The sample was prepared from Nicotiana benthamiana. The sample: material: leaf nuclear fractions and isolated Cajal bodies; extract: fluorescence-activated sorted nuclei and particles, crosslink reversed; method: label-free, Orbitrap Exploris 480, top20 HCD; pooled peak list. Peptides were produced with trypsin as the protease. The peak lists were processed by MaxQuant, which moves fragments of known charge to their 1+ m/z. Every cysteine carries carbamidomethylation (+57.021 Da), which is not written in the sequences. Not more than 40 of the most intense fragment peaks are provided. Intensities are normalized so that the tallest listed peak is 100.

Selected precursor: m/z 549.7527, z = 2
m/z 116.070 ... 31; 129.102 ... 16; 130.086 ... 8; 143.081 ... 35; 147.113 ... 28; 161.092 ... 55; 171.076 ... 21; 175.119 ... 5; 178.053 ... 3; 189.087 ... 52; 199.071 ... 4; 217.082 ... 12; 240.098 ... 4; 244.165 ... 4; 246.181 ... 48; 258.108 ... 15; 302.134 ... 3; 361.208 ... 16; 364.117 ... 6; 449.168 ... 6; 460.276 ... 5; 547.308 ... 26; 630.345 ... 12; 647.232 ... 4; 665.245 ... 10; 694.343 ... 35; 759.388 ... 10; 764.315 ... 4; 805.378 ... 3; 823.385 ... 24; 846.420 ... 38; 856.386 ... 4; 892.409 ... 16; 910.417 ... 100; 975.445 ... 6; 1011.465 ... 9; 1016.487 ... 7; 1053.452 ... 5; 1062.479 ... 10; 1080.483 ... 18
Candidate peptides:
  STSEM[Oxidation]SVDVK	0.99
Chemical formula: C43H75N11O20S | Calculated monoisotopic mass: 1097.4911 Da | Intensity explained: 79% | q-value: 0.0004 | Neutral mass: 1097.491 Da | Stretches of unproven order: none
Fragment annotation: 910.417 [y8], 161.092 [a2], 189.087 [b2], 246.181 [y2], 846.420 [y8-CH4SO], 694.343 [y6], 147.113 [y1], 547.308 [y5], 823.385 [y7], 171.076 [b2-H2O], 361.208 [y3], 892.409 [y8-H2O], 129.102 [y1-H2O], 258.108 [b3-H2O], 630.345 [y6-CH4SO], 217.082 [int SE], 759.388 [y7-CH4SO], 1011.465 [y9], 130.086 [y1-NH3], 449.168 [int M[Oxidation]SVD], 364.117 [int SEM[Oxidation]], 460.276 [y4], 199.071 [int SE-H2O], 302.134 [int SVD], 805.378 [y7-H2O]